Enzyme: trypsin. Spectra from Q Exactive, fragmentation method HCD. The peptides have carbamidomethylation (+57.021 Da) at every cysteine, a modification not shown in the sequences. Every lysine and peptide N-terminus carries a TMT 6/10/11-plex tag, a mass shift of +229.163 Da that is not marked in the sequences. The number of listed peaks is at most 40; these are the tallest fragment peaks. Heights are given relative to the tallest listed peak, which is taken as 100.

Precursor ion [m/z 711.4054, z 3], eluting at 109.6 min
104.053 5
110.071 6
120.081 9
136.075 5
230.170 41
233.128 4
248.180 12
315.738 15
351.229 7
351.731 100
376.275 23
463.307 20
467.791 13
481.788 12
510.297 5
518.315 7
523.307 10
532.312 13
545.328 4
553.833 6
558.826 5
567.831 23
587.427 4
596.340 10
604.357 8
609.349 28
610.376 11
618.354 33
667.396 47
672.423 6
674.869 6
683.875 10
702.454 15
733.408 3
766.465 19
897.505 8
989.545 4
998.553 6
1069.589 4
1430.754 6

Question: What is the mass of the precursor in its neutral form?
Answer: 2131.194 Da, from (m/z − 1.00728) × 3.

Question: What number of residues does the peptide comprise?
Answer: Residue count: 13.

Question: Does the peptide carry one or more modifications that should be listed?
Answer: No, none.

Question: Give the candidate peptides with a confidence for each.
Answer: KDPYTATMVGFSK
ID confidence: 0.99

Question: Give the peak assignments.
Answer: 351.731 b2++; 667.396 y4; 230.170 intact tag; 618.354 b7++; 609.349 b7-H2O++; 376.275 y1; 567.831 b6++; 463.307 y2; 766.465 y5; 702.454 b2; 532.312 b5++; 481.788 b4++; 610.376 y3; 683.875 b8++; 523.307 b5-H2O++; 120.081 immonium F; 897.505 y6; 998.553 y7; 1430.754 y11; 674.869 b8-H2O++; 558.826 b6-H2O++; 136.075 immonium Y; 104.053 immonium M; 587.427 b1; 1069.589 y8; 733.408 b9++

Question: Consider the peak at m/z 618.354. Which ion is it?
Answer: m/z 618.354 represents b7++, namely the first 7 residues (KDPYTAT), charge 2+.

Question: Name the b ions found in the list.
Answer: b1, b2, b4, b5, b6, b7, b8 and b9.

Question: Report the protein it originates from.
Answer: TBC1 domain family member 15 (Tbc1d15, Q9CXF4), residues 223 to 235.

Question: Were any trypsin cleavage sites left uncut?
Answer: Count: 1. Location: after K1.